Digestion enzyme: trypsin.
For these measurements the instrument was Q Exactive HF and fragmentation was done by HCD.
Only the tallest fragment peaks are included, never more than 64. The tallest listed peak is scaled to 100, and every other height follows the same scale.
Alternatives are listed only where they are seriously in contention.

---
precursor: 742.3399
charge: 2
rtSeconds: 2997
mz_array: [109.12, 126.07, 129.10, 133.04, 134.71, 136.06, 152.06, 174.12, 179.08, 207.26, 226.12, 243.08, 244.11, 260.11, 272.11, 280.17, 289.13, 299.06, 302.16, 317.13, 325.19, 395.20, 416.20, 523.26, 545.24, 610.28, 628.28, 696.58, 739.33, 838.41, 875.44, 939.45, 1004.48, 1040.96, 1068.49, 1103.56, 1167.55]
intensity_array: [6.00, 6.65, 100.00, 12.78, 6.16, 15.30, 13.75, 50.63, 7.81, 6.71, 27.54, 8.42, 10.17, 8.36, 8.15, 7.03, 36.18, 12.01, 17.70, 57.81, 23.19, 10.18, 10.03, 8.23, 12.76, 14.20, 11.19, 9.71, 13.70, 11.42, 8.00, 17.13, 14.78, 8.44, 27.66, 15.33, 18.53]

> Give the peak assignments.
- 395.20: y3 +M[Oxidation]TK
- 523.26: y5 +GA
- 610.28: y6 +S
- 739.33: y7 +E
- 838.41: y8 +V
- 939.45: y9 +T
- 1068.49: y10 +E
- 1167.55: y11 +V
- 317.13: b2 +[Carbamidomethyl]-VC[Carbamidomethyl]
- 416.20: b3 +V
- 545.24: b4 +E
- 875.44: y9-64
- 1103.56: y11-64
- 628.28: b5-18
- 129.10: a1
- 289.13: a2
- 133.04: imm(C(cam))

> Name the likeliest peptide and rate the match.
[Carbamidomethyl]-VC[Carbamidomethyl]VETVESGAM[Oxidation]TK (confidence 0.90)

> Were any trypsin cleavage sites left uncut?
It has none.

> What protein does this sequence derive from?
Isocitrate dehydrogenase [NADP], mitochondrial (IDH2, P48735), residues 401 to 413.